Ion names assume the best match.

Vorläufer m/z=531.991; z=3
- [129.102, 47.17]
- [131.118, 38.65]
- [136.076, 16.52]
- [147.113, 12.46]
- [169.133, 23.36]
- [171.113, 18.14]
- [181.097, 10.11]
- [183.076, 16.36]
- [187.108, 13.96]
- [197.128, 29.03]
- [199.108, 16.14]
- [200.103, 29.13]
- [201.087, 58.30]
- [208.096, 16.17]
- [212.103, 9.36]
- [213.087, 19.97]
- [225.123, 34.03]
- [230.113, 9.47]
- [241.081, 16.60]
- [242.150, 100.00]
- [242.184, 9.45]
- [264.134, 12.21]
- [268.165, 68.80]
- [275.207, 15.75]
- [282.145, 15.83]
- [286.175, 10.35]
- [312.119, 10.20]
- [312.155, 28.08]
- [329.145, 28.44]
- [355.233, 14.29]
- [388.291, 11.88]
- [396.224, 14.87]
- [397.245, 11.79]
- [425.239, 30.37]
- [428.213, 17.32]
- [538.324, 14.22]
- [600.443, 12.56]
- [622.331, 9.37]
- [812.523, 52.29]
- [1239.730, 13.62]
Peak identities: 242.150 b2, 812.523 y7, 129.102 y1-H2O, 225.123 b2-NH3, 425.239 int. PDVI, 312.155 int. PDV, 428.213 int. PTTQ, 275.207 y2, 355.233 b3, 538.324 int. PDVII, 1239.730 y11, 600.443 y5, 147.113 y1, 388.291 y3
Plausible peptides:
1) LQIPTTQPDVIIKK [firm]
Formula: C73H128N18O21
Theoretical neutral mass: 1592.9501 Da
Intensity explained: 43%
Bonds covered: 7 of 13
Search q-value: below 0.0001
From protein: Precorrin-3B C17-methyltransferase (cobJ, A0A0B6ABQ0)
Species: Priestia megaterium
Observed mass: 1592.951 Da

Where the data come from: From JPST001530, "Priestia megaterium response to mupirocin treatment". Organism(s): Priestia megaterium NBRC 15308 = ATCC 14581. Recorded for this sample: strain: NBRC 15308 (ATCC 14581). Proteolysis: trypsin. The data come from Q Exactive.